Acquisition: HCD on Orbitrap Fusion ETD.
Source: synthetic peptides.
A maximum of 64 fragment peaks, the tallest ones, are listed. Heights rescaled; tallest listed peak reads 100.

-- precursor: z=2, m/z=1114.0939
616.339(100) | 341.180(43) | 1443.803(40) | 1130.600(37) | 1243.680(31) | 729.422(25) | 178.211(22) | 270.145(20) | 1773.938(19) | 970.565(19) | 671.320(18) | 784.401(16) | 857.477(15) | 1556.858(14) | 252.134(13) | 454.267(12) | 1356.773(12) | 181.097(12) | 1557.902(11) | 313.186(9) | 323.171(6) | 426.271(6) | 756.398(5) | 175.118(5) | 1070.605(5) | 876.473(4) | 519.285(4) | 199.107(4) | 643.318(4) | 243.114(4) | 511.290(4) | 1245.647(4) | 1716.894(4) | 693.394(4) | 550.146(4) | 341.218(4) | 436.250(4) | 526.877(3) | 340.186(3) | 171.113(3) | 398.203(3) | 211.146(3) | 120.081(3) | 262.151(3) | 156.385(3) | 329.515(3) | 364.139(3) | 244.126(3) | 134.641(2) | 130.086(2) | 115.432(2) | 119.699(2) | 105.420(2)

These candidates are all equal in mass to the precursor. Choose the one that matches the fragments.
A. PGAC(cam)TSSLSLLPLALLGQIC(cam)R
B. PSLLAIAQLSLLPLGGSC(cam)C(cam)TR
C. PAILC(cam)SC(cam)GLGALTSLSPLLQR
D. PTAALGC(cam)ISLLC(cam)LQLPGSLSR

The answer is PTAALGC(cam)ISLLC(cam)LQLPGSLSR, option D.

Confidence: high
Annotated peaks:
175.118 y1
262.151 y2
519.285 y5
616.339 y6
729.422 y7
857.477 y8
970.565 y9
1130.600 y10
1243.680 y11
1356.773 y12
1443.803 y13
1556.858 y14
1716.894 y15
1773.938 y16
199.107 b2
270.145 b3
341.180 b4
454.267 b5
511.290 b6
671.320 b7
784.401 b8
181.097 b2-18
252.134 b3-18
323.171 b4-18
436.250 b5-18
171.113 a2
313.186 a4
426.271 a5
643.318 a7
756.398 a8
211.146 int(LP)
244.126 int(TAA)